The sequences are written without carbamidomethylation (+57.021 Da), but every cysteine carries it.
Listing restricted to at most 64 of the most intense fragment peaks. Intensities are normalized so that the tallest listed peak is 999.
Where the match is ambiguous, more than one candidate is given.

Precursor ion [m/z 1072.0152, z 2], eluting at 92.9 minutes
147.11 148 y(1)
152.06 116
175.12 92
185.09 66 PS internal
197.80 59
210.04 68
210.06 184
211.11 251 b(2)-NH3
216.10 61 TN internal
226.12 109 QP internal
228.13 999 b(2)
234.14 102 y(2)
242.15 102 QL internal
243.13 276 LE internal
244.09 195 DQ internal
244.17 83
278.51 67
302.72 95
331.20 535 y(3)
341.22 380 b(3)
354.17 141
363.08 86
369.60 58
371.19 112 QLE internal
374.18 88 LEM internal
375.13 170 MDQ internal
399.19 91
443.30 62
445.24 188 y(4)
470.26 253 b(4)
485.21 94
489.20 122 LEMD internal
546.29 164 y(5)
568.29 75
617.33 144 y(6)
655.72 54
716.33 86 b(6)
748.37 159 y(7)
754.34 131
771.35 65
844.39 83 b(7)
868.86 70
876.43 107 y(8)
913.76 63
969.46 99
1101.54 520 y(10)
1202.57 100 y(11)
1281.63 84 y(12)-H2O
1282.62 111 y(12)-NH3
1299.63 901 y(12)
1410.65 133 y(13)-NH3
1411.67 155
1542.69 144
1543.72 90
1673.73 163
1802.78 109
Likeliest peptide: VQLEMDQPTPQQMATNPSK
Confidence: near certain, 99%
Modified residues: none
Share of listed intensity explained: 73%
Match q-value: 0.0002
Species: Caenorhabditis elegans
Precursor neutral mass: 2142.016 Da

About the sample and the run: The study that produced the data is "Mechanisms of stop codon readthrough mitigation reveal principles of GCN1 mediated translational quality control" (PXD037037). Organisms in this study: Caenorhabditis elegans and Homo sapiens. Peptides were generated by digestion with trypsin. Note that the data were acquired on Q Exactive HF with HCD fragmentation.